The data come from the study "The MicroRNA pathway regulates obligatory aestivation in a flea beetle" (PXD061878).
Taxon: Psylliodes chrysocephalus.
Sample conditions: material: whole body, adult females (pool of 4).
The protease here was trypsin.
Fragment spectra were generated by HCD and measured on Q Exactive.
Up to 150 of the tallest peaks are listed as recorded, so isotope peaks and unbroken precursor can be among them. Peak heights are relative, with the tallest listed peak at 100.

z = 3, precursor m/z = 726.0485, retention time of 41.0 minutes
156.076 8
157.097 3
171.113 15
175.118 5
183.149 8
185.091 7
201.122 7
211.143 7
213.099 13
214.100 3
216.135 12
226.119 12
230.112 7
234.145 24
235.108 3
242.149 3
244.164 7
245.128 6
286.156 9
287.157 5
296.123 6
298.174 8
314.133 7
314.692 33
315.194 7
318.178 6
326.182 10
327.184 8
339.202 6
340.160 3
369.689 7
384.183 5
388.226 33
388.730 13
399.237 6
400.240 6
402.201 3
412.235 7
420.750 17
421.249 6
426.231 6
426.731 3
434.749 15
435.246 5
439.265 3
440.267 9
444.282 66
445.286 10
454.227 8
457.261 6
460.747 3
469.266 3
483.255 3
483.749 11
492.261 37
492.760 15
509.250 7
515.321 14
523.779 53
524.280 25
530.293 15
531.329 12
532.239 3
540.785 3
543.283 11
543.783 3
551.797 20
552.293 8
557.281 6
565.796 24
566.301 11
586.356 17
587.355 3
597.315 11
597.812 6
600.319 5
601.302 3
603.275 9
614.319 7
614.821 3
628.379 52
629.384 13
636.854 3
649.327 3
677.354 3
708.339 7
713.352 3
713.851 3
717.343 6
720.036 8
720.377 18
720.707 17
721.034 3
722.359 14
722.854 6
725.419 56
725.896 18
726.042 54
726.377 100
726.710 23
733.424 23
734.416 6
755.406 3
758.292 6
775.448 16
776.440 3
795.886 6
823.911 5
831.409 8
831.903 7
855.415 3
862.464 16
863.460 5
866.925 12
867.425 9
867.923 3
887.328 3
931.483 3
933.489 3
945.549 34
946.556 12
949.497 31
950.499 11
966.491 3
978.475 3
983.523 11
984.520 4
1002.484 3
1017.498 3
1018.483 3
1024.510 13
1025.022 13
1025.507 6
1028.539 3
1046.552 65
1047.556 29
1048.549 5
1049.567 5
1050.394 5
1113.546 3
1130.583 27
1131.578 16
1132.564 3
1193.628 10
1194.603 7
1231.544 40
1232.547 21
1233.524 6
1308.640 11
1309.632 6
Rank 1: KGESKPQIDFPSEFAAPISK
Estimated confidence: 99%
Elemental formula: C99H154N24O31
Bond coverage: 15 of 19
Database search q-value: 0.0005
From protein: non-specific serine/threonine protein kinase (PSYICH_LOCUS4557, A0A9P0CR31)
Position in protein: 1964-1983
Taxon: Psylliodes chrysocephalus
Order not shown by the fragments: G2-E3, P6-Q7, P17-I18, S19-K20
Ions assigned: int PS-CO = 157.10 | int PI-CO = 183.15 | int PS = 185.09 | int IS = 201.12 | int PI = 211.14 | y2-H2O+ = 216.14 | int PQ = 226.12 | y2+ = 234.15 | int QI = 242.15 | int FP = 245.13 | int PSE-H2O = 296.12 | int PIS = 298.17 | int PSE = 314.13 | int PQI = 339.20 | b7-NH3++ = 369.69 | b4-H2O+ = 384.18 | b4+ = 402.20 | b8-NH3++ = 426.23 | b8-NH3++ iso1 = 426.73 | b8++ = 434.75 | b8++ iso1 = 435.25 | y4+ = 444.28 | y4+ iso1 = 445.29 | int PQID = 454.23 | b9-H2O++ = 483.26 | b9-NH3++ = 483.75 | b9++ = 492.26 | b9++ iso1 = 492.76 | y5+ = 515.32 | y10++ = 523.78 | y10++ iso1 = 524.28 | b5+ = 530.29 | int PSEFA = 532.24 | b10-NH3++ = 557.28 | b10++ = 565.80 | b10++ iso1 = 566.30 | y6+ = 586.36 | y6+ iso1 = 587.36 | y11++ = 597.32 | y11++ iso1 = 597.81 | int PQIDF = 601.30 | int PSEFAA = 603.28 | b11++ = 614.32 | b11++ iso1 = 614.82 | b12-NH3++ = 649.33 | b13-H2O++ = 713.35 | b13-NH3++ = 713.85 | prec-H2O+++ = 720.04 | prec-NH3+++ = 720.38 | prec-NH3+++ iso1 = 720.71 | b13++ = 722.36 | b13++ iso1 = 722.85 | prec+++ = 726.04 | prec+++ iso1 = 726.38 | prec+++ iso2 = 726.71 | y7+ = 733.42 | b7+ = 755.41 | b14++ = 795.89 | y15++ = 823.91 | b15++ = 831.41 | b15++ iso1 = 831.90 | y8+ = 862.46 | y8+ iso1 = 863.46 | b16++ = 866.93 | b16++ iso1 = 867.43 | b16++ iso2 = 867.92 | y17++ = 931.48 | y9+ = 949.50 | y9+ iso1 = 950.50 | b9-NH3+ = 966.49 | b9+ = 983.52 | b9+ iso1 = 984.52 | y19++ = 1024.51 | y10-H2O+ = 1028.54 | y10+ = 1046.55 | y10+ iso1 = 1047.56 | b10-NH3+ = 1113.55 | b10+ = 1130.58 | b10+ iso1 = 1131.58 | y11+ = 1193.63 | y12+ = 1308.64